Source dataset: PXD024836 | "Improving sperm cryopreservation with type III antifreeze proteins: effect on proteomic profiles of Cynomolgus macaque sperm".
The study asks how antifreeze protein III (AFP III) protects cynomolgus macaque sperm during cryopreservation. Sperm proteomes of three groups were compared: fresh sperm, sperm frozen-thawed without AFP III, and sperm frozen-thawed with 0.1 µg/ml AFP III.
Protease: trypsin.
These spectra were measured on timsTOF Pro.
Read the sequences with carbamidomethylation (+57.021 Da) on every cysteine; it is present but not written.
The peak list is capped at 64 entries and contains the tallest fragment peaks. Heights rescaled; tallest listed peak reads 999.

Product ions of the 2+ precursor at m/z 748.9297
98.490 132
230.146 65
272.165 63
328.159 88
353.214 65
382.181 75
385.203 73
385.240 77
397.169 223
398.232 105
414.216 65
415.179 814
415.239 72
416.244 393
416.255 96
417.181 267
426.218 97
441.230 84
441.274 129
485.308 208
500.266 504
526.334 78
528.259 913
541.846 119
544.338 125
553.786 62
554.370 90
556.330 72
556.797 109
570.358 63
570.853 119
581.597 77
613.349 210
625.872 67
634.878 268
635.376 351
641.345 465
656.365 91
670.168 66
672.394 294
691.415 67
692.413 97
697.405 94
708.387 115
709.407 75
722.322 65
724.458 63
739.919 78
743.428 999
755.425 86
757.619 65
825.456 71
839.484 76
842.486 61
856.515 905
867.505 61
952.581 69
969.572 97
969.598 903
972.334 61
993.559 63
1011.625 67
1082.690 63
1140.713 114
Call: DLEGIIIAQKPATK (prob. 99%)
Share of listed intensity explained: 71% | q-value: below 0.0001 | Neutral mass: 1495.845 Da | Order taken from the database: P11-K14
Interpreted peaks: {"416.255": "y4", "544.338": "y5", "672.394": "y6", "743.428": "y7", "856.515": "y8", "969.598": "y9", "485.308": "y9 2+", "1082.690": "y10", "541.846": "y10 2+", "570.358": "y11 2+", "634.878": "y12 2+", "691.415": "y13 2+", "415.179": "b4", "528.259": "b5", "641.345": "b6", "825.456": "b8", "230.146": "y2-H2O", "398.232": "y4-H2O", "526.334": "y5-H2O", "839.484": "y8-NH3", "952.581": "y9-NH3", "625.872": "y12-H2O 2+", "397.169": "b4-H2O", "500.266": "a5", "613.349": "a6", "739.919": "prec-H2O 2+", "441.274": "int(IAQK)", "635.376": "y12 2+ iso1"}